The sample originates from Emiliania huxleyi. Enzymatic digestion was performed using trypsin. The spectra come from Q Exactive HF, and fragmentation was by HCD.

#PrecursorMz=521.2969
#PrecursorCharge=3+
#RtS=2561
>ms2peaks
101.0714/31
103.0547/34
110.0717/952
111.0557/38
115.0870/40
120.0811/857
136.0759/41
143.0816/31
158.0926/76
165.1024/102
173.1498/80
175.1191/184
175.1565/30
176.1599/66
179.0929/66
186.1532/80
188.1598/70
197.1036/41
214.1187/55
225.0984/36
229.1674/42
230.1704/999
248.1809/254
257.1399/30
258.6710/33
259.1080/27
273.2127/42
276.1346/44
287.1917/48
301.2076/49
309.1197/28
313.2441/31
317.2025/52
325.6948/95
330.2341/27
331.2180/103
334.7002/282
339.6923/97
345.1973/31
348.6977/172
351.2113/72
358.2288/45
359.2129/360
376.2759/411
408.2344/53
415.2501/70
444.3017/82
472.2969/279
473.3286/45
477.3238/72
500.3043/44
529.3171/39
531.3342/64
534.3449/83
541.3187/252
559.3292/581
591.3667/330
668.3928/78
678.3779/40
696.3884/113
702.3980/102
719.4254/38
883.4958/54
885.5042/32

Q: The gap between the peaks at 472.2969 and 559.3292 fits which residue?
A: Between the peaks lies a gap of 87.0323, matching serine (S), for which the residue mass is 87.0320.

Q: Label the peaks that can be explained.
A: 376.2759 [y1 +K[+229.1629]], 477.3238 [y2 +T], 534.3449 [y3 +G], 591.3667 [y4 +G], 719.4254 [y5 +Q], 359.2129 [b1 +[+229.1629]-E], 472.2969 [b2 +I], 559.3292 [b3 +S], 696.3884 [b4 +H], 348.6977 [b4(2+)], 258.6710 [y3-18(2+)], 702.3980 [y5-17], 351.2113 [y5-18(2+)], 541.3187 [b3-18], 678.3779 [b4-18], 339.6923 [b4-18(2+)], 331.2180 [a1], 444.3017 [a2], 531.3342 [a3], 668.3928 [a4], 197.1036 [internal SH-28], 225.0984 [internal SH], 276.1346 [internal FQ], 101.0714 [Q immonium], 110.0717 [H immonium], 120.0811 [F immonium], 230.1704 [tag ion]

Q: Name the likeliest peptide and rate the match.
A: {"[+229.1629]-EISHFQGGTK[+229.1629]": "99%"}

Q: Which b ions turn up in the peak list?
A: b1, b2, b3 and b4.

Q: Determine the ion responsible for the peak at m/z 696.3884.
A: The ion at m/z 696.3884 is b4, corresponding to the first 4 residues (EISH), charge 1+.

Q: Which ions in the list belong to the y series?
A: y1, y2, y3, y4 and y5.